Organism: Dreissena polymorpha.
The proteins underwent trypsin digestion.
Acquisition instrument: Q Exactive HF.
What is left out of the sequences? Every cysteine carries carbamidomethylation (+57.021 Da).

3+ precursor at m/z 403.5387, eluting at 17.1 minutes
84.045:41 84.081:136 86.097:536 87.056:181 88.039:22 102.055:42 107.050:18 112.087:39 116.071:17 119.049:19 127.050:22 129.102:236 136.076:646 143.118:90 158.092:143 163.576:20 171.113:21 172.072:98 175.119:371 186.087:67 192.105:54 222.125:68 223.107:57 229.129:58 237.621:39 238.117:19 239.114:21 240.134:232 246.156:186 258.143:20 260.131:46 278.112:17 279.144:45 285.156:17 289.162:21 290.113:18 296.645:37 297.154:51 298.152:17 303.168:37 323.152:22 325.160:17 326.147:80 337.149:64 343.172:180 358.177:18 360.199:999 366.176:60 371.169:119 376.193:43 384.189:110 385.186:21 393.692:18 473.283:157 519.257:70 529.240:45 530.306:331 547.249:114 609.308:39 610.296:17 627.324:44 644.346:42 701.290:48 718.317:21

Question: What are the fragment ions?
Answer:
* 84.045 = E-H2O immonium
* 84.081 = K-NH3 immonium
* 86.097 = L/I immonium
* 87.056 = N immonium
* 102.055 = a1
* 112.087 = R-NH3 immonium
* 136.076 = Y immonium
* 143.118 = int GL-CO
* 158.092 = y1-NH3
* 171.113 = int GL
* 172.072 = int NG
* 175.119 = y1
* 186.087 = int NA
* 229.129 = y2-NH3
* 240.134 = b2-H2O
* 246.156 = y2
* 258.143 = b2
* 278.112 = int YN
* 285.156 = int NGL
* 297.154 = b3-H2O
* 343.172 = y3-NH3
* 360.199 = y3
* 384.189 = b4-H2O
* 473.283 = y4
* 530.306 = y5
* 547.249 = b5-H2O
* 627.324 = y6-NH3
* 644.346 = y6
* 718.317 = b7-H2O

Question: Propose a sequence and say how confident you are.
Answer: EKGSYNGLNAR [secure, 99%]

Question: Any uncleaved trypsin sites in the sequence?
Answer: Cleavage did not occur after K2; the total is 1.

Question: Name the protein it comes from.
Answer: Jacalin-type lectin domain-containing protein (DPMN_031971, A0A9D4RJL3), residues 340 to 350; it is shared, with other genes numbering 2.

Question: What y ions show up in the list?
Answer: y1, y2, y3, y4, y5 and y6.